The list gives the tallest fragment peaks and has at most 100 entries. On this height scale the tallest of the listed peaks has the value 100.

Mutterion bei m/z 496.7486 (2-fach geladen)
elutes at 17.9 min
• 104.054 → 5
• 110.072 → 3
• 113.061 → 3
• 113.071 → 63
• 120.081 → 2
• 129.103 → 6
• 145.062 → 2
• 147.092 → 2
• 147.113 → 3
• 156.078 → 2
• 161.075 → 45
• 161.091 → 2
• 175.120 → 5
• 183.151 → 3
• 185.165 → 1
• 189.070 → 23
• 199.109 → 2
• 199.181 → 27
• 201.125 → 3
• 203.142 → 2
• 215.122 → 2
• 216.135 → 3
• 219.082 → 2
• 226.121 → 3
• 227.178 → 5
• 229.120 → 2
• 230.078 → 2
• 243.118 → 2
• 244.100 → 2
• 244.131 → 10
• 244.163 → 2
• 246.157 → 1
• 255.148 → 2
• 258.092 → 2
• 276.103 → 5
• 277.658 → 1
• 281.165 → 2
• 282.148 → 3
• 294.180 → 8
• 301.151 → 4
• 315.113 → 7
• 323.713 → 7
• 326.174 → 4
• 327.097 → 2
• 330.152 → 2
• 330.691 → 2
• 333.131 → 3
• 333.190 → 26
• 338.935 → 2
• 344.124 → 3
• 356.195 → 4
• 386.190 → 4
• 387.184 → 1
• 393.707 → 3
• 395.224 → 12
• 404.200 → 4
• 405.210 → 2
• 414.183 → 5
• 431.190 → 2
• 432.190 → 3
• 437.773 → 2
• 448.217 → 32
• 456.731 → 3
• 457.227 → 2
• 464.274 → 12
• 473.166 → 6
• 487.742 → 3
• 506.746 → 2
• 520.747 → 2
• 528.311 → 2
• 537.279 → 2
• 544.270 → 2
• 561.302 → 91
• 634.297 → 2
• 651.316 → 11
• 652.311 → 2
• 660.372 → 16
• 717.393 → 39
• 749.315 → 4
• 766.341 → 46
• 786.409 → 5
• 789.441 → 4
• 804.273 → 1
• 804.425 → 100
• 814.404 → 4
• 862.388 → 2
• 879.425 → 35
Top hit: GMSGVLDSAR
Estimated confidence: 0.99
Other possibilities: none found
Molecular formula: C39H69N13O15S
Precursor error: +7.0 ppm
Backbone bonds with an ion: 8 of 9
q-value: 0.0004
Neutral mass: 991.483 Da
Peptide ends: one end was not made by the enzyme
Order not shown by the fragments: G1-M2
Fragment matches: 175.120: y(1) | 246.157: y(2) | 333.190: y(3) | 448.217: y(4) | 561.302: y(5) | 660.372: y(6) | 330.691: y(6)^2 | 717.393: y(7) | 804.425: y(8) | 189.070: b(2) | 276.103: b(3) | 432.190: b(5) | 431.190: y(4)-NH3 | 544.270: y(5)-NH3 | 786.409: y(8)-H2O | 393.707: y(8)-H2O^2 | 258.092: b(3)-H2O | 315.113: b(4)-H2O | 414.183: b(5)-H2O | 161.075: a(2) | 404.200: a(5) | 487.742: prec-H2O^2 | 145.062: int(SG) | 201.125: int(LD-CO) | 219.082: int(MS) | 226.121: int(SGV-H2O) | 229.120: int(LD) | 244.131: int(SGV) | 104.054: immonium M

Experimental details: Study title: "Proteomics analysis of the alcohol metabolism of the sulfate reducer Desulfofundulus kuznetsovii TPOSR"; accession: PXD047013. The material is from Desulfofundulus sp. TPOSR. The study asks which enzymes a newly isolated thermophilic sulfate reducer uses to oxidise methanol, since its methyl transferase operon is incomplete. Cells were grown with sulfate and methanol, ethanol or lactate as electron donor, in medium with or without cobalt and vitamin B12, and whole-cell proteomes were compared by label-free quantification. Sample details: strain: TPOSR (DSM 110707); genome: GCF_011393055.1; material: cells; time: mid-exponential phase. The protease used was trypsin. The measurements used Orbitrap Exploris 480 as the mass spectrometer and HCD for fragmentation.